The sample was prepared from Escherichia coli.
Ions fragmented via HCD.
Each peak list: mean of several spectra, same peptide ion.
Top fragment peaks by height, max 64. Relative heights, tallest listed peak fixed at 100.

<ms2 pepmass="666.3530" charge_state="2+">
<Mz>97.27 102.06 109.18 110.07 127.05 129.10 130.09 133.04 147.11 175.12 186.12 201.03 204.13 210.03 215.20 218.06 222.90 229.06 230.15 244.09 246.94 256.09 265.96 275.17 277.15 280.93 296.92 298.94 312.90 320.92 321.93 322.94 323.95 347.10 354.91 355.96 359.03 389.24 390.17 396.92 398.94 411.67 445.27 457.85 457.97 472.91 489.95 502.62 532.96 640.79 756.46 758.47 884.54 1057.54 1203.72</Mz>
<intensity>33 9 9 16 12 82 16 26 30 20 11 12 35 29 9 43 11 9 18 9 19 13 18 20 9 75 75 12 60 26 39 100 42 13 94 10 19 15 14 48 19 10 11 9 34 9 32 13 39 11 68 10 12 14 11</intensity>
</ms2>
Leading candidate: GC(cam)ETKPITGLAGK 99%
Calculated mass: 1330.6915 Da | Organism: Escherichia coli | Residues the ladder does not order: G1-C2, T4-K5, P6-T8, G9-L10
Annotated peaks: 102.06 -> E immonium; 129.10 -> y1-H2O; 130.09 -> y1-NH3; 133.04 -> C(cam) immonium; 147.11 -> y1; 186.12 -> y2-H2O; 204.13 -> y2; 218.06 -> b2; 275.17 -> y3; 347.10 -> b3; 445.27 -> y5; 756.46 -> y8; 1057.54 -> b10